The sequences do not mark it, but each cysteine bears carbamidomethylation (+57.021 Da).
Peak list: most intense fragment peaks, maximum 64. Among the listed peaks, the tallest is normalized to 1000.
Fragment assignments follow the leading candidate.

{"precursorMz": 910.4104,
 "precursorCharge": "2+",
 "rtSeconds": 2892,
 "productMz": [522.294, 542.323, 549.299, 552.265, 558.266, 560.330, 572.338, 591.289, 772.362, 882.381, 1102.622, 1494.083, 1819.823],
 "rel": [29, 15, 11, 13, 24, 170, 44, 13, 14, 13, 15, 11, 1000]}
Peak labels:
ion	m/z
y5	558.27
y7	772.36
precursor	1819.82
Sequence: TGVTADCTELDVDPNGR, probability 0.60
Precursor neutral mass: 1818.806 Da

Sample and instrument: The sample originates from Cuniculiplasma divulgatum. Experimental condition: strain: S5 (JCM 30642T); material: cells; medium: modified DSMZ medium 88. The protease used was trypsin.